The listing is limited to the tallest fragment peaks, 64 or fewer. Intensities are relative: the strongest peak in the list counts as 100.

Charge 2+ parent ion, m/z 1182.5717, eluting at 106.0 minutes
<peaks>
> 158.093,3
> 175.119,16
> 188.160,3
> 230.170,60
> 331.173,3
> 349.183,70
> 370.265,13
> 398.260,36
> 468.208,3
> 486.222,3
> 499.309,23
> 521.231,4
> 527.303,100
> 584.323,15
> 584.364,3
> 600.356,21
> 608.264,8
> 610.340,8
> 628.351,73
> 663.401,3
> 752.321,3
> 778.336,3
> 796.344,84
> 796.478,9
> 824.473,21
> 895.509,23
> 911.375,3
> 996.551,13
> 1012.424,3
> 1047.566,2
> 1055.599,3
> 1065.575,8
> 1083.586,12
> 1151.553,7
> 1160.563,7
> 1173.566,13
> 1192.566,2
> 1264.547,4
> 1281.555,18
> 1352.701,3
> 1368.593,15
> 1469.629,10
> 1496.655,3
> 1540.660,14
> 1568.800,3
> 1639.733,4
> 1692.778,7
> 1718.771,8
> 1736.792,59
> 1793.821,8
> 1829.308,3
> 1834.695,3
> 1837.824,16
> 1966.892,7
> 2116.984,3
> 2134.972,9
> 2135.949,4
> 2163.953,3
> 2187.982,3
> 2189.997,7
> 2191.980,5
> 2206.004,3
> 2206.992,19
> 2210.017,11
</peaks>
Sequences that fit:
1. (tmt)-PAETPVATSPTATDSTSGDSSR, confident
PTMs: a TMT 6/10/11-plex tag on the N-terminus
Chemical formula: C93[13C]4H159N26[15N]O41
Monoisotopic mass: 2363.1291 Da
Error: -0.1 ppm
Protein: UV excision repair protein RAD23 homolog B (RAD23B, P54727)
Residues: 152-173
Assigned peaks: {"y1-17": 158.093, "y1": 175.119, "tag ion": 230.170, "y3-18": 331.173, "y3": 349.183, "a2": 370.265, "b2": 398.260, "PTATD internal": 486.222, "a3": 499.309, "y5": 521.231, "b3": 527.303, "a4": 600.356, "y6": 608.264, "b4-18": 610.340, "b4": 628.351, "y8-18": 778.336, "y8": 796.344, "a6": 796.478, "b6": 824.473, "b7": 895.509, "y9": 911.375, "b8": 996.551, "y10": 1012.424, "a9": 1055.599, "b9-18": 1065.575, "b9": 1083.586, "precursor-18^2": 1173.566, "y13": 1281.555, "y14": 1368.593, "y15": 1469.629, "y16": 1540.660, "b14": 1568.800, "y17": 1639.733, "y18-18": 1718.771, "y18": 1736.792, "y19": 1837.824, "y20": 1966.892}

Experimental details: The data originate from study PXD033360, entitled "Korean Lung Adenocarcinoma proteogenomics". Material from Homo sapiens was analysed. Sample conditions: material: lung tissue; clinical group: never-smoker lung adenocarcinoma without EGFR or ALK alteration; extract: tryptic peptides, high-pH reversed-phase fraction, global proteome; fraction: 13. For digestion, trypsin was used. Acquired on Q Exactive with HCD.